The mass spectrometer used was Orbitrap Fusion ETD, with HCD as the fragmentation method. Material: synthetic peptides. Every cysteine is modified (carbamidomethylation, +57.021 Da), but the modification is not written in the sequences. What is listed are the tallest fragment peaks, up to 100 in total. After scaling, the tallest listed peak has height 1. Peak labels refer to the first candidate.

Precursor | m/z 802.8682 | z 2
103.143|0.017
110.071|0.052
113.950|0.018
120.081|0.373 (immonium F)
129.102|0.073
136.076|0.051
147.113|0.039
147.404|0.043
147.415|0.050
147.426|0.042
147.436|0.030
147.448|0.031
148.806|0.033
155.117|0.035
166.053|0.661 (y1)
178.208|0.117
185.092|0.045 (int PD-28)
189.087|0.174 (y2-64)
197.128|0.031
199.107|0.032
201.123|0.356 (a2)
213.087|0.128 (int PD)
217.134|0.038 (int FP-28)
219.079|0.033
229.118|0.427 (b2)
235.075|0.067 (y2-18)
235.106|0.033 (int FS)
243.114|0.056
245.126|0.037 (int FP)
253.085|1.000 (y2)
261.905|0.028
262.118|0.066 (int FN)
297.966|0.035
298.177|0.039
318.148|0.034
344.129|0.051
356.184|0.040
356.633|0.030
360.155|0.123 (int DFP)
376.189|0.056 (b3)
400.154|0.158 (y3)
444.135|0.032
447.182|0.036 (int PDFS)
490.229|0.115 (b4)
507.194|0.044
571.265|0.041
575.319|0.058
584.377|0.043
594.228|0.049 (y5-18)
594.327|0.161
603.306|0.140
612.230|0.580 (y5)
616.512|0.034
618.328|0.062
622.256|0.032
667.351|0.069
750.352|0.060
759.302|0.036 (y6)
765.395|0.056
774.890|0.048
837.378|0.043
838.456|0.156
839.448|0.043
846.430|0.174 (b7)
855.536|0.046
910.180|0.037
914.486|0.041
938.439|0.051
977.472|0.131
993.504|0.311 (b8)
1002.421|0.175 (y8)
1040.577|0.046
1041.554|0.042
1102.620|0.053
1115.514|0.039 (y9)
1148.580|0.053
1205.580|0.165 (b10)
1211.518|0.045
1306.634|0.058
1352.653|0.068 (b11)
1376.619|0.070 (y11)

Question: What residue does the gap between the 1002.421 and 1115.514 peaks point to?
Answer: Peak-to-peak difference 113.093; matches leucine or isoleucine (L/I), residue mass 113.084.

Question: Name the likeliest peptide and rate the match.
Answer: VEFNLKDFPDFSM(+15.99)
Estimated confidence: confident, 99%

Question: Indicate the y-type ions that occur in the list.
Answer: y1, y2, y3, y5, y6, y8, y9 and y11.